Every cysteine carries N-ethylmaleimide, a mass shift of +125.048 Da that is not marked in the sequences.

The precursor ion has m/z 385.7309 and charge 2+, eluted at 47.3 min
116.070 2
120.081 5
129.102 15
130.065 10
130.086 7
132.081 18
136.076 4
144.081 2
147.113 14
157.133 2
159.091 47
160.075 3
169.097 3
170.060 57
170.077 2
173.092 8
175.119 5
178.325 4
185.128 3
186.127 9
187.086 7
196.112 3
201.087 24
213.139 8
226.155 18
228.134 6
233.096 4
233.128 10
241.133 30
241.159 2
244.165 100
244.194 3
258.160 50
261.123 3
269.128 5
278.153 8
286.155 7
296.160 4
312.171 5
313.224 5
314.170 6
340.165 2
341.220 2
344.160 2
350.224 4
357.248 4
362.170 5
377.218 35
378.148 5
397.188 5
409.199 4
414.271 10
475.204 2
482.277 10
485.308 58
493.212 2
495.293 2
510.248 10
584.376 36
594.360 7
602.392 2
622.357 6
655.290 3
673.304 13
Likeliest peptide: WVAGLPK, 0.99
PTMs: none
Formula: C38H59N9O8
Monoisotopic mass: 769.4487 Da
Mass error: -1.8 ppm
Matched intensity: 54%
Cleavages seen: 6 of 6
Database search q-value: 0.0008
Stretches of unproven order: none
Marked peaks: [(129.102, "y1-H2O"), (130.086, "y1-NH3"), (147.113, "y1"), (159.091, "imm. W"), (226.155, "y2-H2O"), (228.134, "internal-VAG"), (244.165, "y2"), (258.160, "a2"), (286.155, "b2"), (341.220, "internal-VAGL"), (357.248, "y3"), (377.218, "p-NH3++"), (414.271, "y4"), (485.308, "y5"), (584.376, "y6")]

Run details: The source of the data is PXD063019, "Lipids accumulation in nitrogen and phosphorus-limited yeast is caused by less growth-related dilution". Species listed for the study: Yarrowia lipolytica and Rhodotorula toruloides. Sample details: strain: IFO0880; material: cells; method: label-free data-dependent acquisition, Orbitrap Fusion Lumos. The peptides result from digestion with trypsin. MS2 fragmentation method: HCD.